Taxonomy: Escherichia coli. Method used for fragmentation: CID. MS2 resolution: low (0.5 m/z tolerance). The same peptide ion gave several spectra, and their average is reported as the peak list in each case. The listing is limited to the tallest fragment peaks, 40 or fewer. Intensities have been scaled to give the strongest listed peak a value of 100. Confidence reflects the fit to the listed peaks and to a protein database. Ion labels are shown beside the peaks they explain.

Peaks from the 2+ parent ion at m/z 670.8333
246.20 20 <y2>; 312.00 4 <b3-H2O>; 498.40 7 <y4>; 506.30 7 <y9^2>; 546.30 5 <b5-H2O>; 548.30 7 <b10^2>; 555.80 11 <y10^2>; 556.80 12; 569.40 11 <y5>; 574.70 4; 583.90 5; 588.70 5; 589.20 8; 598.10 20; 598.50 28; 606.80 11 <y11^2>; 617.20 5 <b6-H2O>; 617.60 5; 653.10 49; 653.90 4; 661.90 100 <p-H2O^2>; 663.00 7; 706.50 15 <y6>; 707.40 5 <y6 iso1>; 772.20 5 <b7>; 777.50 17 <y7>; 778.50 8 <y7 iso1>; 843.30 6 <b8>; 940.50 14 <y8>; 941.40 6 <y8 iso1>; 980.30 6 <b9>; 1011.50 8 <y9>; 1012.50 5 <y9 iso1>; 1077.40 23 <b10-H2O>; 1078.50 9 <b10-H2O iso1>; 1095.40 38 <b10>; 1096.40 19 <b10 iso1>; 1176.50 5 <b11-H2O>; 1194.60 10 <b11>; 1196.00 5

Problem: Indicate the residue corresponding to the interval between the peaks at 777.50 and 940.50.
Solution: The interval measures 163.00 and matches tyrosine (Y), residue mass 163.06.

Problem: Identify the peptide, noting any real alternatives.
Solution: ETVAYAHAHDVK - 0.99